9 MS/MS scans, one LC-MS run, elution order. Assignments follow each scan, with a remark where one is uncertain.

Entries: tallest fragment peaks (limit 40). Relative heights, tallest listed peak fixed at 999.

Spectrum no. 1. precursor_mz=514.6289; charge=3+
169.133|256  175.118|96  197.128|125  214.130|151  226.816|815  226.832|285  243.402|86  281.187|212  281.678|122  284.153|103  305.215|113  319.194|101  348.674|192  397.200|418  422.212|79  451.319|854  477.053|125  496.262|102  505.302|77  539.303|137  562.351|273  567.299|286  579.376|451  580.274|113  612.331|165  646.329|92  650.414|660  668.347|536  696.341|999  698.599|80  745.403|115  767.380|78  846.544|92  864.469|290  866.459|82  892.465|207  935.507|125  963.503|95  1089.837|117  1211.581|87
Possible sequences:
  GRPGQAEPVAQK[TMTpro] (prob. 99%)
Explained intensity: 71% | Bonds covered: 8 of 11 | Order not shown by the fragments: G1-R2, P3-Q5
Annotated peaks:
y1 +K[TMTpro]	451.319
y2 +Q	579.376
y3 +A	650.414
y5 +PV	846.544
b2 +GR	214.130
b5 +PGQ	496.262
b6 +A	567.299
b6^2	284.153
b7 +E	696.341
b7^2	348.674
b8^2 +P	397.200
b9 +V	892.465
b10 +A	963.503
y2-NH3	562.351
y2-NH3^2	281.678
a6	539.303
a7	668.347
a9	864.469
a10	935.507
int(PV-CO)	169.133
int(PV)	197.128
int(PGQAEP)	580.274
intact tag	305.215

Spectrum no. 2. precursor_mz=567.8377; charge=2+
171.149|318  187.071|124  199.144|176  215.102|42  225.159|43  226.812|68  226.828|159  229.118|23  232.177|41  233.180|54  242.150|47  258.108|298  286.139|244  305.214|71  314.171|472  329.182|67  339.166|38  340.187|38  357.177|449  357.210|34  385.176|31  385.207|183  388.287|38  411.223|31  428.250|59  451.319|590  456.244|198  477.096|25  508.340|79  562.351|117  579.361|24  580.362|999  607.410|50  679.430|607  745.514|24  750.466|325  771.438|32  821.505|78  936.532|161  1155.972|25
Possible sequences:
  VVDAAVEK[TMTpro] (prob. 99%)
Explained intensity: 87% | Bonds covered: 6 of 7 | Order not shown by the fragments: none
Annotated peaks:
y1 +K[TMTpro]	451.319
y2 +E	580.362
y3 +V	679.430
y4 +A	750.466
y5 +A	821.505
y6 +D	936.532
b2 +VV	199.144
b3 +D	314.171
b4 +A	385.207
b5 +A	456.244
y2-H2O	562.351
a2	171.149
a4	357.210
a5	428.250
int(DA)	187.071
int(VD)	215.102
int(VE)	229.118
int(AAV)	242.150
int(DAA)	258.108
int(VDA)	286.139
int(VDAA)	357.177
intact tag	305.214

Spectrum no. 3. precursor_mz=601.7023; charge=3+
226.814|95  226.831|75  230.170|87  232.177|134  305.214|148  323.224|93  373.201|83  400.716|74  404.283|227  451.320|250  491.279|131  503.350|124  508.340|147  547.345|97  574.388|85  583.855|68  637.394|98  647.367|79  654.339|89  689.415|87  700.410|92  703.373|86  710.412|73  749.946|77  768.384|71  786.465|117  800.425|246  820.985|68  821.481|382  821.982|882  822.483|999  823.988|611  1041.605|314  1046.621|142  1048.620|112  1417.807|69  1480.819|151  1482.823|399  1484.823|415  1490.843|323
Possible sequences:
  [TMTpro]-VDK[TMTpro]SGAWK[TMTpro] (prob. 15%)
  [TMTpro]-K[TMTpro]Q[Deamidated]QATWK[TMTpro] (prob. 10%)
  [TMTpro]-K[TMTpro]QQ[Deamidated]ATWK[TMTpro] (prob. 5%)
Annotated peaks (best match):
y1 +K[TMTpro]	451.320
y2 +W	637.394
y7^2	700.410
b1 +[TMTpro]-V	404.283
b6^2	583.855
intact tag	305.214

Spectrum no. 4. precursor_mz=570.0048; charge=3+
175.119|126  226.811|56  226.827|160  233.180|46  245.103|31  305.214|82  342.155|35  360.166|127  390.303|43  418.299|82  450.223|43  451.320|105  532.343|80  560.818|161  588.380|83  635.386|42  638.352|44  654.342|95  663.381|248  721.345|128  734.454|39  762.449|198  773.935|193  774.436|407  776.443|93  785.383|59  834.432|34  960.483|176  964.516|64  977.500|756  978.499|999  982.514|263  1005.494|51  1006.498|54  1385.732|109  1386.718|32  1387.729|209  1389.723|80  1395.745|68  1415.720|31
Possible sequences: unassigned

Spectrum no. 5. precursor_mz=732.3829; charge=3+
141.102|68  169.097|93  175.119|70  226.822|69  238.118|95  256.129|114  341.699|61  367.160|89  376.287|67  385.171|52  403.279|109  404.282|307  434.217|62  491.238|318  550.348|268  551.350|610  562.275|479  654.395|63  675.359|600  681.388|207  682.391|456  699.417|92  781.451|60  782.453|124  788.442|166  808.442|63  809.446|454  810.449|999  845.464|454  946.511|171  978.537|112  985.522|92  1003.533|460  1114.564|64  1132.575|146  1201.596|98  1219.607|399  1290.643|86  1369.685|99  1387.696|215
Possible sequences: unassigned

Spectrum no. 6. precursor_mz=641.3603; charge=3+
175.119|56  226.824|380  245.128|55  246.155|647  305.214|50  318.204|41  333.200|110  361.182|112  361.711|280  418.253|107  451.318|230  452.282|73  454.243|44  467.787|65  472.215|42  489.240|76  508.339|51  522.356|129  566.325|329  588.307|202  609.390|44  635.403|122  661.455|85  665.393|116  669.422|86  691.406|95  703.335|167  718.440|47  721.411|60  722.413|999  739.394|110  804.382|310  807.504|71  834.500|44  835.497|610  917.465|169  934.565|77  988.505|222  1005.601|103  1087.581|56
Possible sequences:
  [TMTpro]-FNVGLVAITDVQN[Deamidated]AR (prob. 99%)
Explained intensity: 67% | Bonds covered: 14 of 14 | Order not shown by the fragments: none
Annotated peaks:
y1 +R	175.119
y2 +A	246.155
y3 +N[Deamidated]	361.182
y4 +Q	489.240
y5 +V	588.307
y6 +D	703.335
y7 +T	804.382
y8 +I	917.465
y9 +A	988.505
y10 +V	1087.581
b1 +[TMTpro]-F	452.282
b2 +N	566.325
b3 +V	665.393
b4 +G	722.413
b5 +L	835.497
b6 +V	934.565
b7 +A	1005.601
y4-NH3	472.215
a5	807.504
intact tag	305.214

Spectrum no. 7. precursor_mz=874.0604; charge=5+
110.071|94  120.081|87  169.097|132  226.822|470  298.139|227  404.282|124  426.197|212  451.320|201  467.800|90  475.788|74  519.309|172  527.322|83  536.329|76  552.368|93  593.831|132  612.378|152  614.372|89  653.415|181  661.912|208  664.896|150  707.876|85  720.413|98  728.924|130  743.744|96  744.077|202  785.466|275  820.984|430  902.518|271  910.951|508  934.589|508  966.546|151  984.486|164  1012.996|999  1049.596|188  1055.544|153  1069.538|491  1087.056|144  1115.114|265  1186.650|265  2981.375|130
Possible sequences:
  [TMTpro]-VN[Deamidated]GFNVLHPMGYDAFGLPAEQYAIQTGVHPAITTK[TMTpro] (prob. 98%)
Explained intensity: 85% | Bonds covered: 21 of 34 | Protein: Leucine--tRNA ligase (leuS, Q6MQU3) | Protein's organism: Bdellovibrio bacteriovorus | Order not shown by the fragments: G3-L7, P9-M10, G11-A14, P18-E20, G27-V28, P30-I32
Annotated peaks:
y1 +K[TMTpro]	451.320
y2 +T	552.368
y3 +T	653.415
y6 +PAI	934.589
y6^2	467.800
y7^2 +H	536.329
y9^2 +GV	614.372
y10^2 +T	664.896
y11^2 +Q	728.924
y12^2 +I	785.466
y13^2 +A	820.984
y14^2 +Y	902.518
y15^2 +Q	966.546
y18^2 +PAE	1115.114
y18^3	743.744
b1 +[TMTpro]-V	404.282
b2 +N[Deamidated]	519.309
b7	1049.596
b8 +H	1186.650
b8^2	593.831
b10^2 +PM	707.876
b14^2	910.951
b15^2 +F	984.486
b16^2 +G	1012.996
b17^2 +L	1069.538
y7-H2O^2	527.322
y11-NH3^2	720.413
int(PA)	169.097
int(PAE)	298.139
int(PAEQ)	426.197
immonium H	110.071
immonium F	120.081
y18^3 iso1	744.077

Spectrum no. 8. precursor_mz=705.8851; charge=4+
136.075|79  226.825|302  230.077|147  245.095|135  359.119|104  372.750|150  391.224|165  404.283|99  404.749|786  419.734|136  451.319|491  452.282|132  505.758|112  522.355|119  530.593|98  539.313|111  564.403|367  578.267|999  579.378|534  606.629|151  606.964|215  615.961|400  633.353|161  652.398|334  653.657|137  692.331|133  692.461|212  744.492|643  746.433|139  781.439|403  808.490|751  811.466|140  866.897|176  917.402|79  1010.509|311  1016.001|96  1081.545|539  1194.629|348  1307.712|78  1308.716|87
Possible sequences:
  [TMTpro]-AGEALMDGPTNPHDILAVLGAK[TMTpro], carrying a sodium ion in place of a proton (+21.982 Da) at an undetermined site (prob. 40%)
Annotated peaks:
y1 +K[TMTpro]	451.319
y2 +A	522.355
y3 +G	579.378
y4 +L	692.461
y20^2	1194.629
b4	633.353
b5 +L	746.433
b14^2	866.897

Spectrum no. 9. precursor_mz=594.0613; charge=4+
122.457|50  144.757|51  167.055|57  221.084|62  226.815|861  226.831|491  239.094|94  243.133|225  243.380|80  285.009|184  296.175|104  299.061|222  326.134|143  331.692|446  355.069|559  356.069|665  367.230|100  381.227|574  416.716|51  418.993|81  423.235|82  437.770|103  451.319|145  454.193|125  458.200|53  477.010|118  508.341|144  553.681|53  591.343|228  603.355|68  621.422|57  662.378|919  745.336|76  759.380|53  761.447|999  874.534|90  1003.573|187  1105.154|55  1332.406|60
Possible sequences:
  [TMTpro]-TANFGM[Oxidation]LDQ[Deamidated]AEIFYK[TMTpro] (prob. 35%)
Annotated peaks:
y1 +K[TMTpro]	451.319
y3 +FY	761.447
y3^2	381.227
y4 +I	874.534
y4^2	437.770
y5 +E	1003.573
b3 +[TMTpro]-TAN	591.343

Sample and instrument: The digest was prepared with trypsin. The instrument was Orbitrap Fusion Lumos.